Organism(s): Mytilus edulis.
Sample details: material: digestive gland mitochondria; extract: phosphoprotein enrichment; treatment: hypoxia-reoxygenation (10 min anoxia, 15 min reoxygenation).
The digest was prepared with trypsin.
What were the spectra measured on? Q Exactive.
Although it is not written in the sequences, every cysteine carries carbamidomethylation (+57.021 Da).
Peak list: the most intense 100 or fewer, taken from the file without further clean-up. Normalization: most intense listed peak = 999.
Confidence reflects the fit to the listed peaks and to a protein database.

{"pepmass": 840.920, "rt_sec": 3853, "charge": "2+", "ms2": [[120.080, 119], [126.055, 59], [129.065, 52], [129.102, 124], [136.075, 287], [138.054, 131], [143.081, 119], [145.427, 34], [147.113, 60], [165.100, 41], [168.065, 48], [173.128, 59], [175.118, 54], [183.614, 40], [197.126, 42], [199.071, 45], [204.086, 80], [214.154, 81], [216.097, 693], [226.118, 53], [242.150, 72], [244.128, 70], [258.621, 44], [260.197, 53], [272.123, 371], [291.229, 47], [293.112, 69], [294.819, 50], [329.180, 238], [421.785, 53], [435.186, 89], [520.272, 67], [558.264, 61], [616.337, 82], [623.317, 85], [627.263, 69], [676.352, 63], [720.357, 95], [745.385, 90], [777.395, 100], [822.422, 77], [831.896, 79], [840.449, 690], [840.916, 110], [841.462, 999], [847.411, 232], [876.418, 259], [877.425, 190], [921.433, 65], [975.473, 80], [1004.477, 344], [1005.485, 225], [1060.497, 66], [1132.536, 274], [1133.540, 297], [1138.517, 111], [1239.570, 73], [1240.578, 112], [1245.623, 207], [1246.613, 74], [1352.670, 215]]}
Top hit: SQILTYQSENEQLK, fairly high, 90%
Modifications: none; Chemical formula: C72H117N19O27; Share of listed intensity explained: 24%; Neutral mass: 1679.825 Da; Order not shown by the fragments: S1-Q2, T5-Y6, S8-Q12
Marked peaks: 147.11 (y(1)), 260.20 (y(2)), 847.41 (y(7)), 975.47 (y(8)), 1239.57 (y(10)), 1352.67 (y(11)), 216.10 (b(2)), 329.18 (b(3)), 129.10 (y(1)-H2O), 199.07 (b(2)-NH3), 136.08 (immonium Y)